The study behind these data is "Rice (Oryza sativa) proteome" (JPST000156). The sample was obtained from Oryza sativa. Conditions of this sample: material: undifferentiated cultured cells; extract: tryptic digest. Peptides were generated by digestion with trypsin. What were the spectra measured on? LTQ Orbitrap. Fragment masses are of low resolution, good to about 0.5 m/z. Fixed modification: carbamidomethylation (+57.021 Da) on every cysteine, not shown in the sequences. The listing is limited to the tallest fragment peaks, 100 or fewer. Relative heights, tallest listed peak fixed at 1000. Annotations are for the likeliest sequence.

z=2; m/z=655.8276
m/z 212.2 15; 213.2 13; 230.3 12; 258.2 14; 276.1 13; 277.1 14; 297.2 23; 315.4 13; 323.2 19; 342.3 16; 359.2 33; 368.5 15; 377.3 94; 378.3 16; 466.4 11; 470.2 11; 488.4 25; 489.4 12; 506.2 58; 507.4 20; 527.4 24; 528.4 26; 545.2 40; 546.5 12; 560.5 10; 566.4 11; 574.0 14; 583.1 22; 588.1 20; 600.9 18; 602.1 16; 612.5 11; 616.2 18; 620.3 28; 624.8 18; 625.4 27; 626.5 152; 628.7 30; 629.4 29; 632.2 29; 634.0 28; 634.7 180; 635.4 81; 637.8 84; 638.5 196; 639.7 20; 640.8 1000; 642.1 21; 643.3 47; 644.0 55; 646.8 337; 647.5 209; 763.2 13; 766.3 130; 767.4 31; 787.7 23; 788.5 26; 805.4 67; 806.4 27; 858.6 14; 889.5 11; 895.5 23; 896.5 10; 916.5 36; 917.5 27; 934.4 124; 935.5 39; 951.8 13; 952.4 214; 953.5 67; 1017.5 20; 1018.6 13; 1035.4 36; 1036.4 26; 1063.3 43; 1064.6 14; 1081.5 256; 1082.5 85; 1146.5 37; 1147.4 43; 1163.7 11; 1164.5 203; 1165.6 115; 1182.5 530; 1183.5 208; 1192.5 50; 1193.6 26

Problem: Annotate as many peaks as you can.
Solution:
- y3, 377.3
- y4, 506.2
- y6, 766.3
- y7, 895.5
- y8, 952.4
- y9, 1081.5
- y10, 1182.5
- b5, 545.2
- b7, 805.4
- b8, 934.4
- b9, 1035.4
- b10, 1164.5
- b8-H2O, 916.5
- b9-H2O, 1017.5
- b10-H2O, 1146.5
- b10-NH3, 1147.4
- parent-H2O(2+), 646.8
- y3 13C, 378.3
- y4 13C, 507.4
- y6 13C, 767.4
- b7 13C, 806.4
- y7 13C, 896.5
- y8 13C, 953.5
- b9-H2O 13C, 1018.6
- b9 13C, 1036.4
- y9 13C, 1082.5
- b10 13C, 1165.6
- y10 13C, 1183.5

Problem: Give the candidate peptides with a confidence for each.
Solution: KTEGELFETEK
How sure: almost certain, 99%

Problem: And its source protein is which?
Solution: 60S ribosomal protein L6 (Os04g0473400, A0A5S6RB87), residues 160 to 170 (not unique: other genes encoding it, 2).

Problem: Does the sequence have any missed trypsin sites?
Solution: Missed cleavages: 1; C-terminal to K1.